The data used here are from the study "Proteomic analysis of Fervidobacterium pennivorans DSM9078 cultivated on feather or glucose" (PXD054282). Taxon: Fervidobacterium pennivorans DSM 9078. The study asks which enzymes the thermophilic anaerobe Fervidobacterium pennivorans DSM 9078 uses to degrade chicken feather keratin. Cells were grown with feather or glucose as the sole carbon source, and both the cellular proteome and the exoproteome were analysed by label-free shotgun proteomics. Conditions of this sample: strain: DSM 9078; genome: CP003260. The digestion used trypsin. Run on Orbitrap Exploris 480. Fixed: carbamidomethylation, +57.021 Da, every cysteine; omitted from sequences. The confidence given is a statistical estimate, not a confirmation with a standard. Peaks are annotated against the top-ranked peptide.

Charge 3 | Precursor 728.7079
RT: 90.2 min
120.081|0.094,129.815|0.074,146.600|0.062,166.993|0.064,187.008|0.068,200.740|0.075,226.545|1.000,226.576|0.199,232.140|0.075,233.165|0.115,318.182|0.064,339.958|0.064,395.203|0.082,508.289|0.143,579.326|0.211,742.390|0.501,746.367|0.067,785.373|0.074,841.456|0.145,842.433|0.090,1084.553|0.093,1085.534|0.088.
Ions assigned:
* 232.14 = y2
* 395.20 = y3
* 508.29 = y4
* 579.33 = y5
* 742.39 = y6
* 841.46 = y7
* 1084.55 = y9
* 318.18 = b3
* 233.17 = a2
* 120.08 = F immonium
Rank 1: FIGVQAENLQDQVYALYGR [fairly high, 90%]
PTMs: none
Explained intensity: 44%
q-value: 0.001
Protein's organism: Fervidobacterium pennivorans
Order taken from the database: F1-G3, V4-Q10, D11-Q12, G18-R19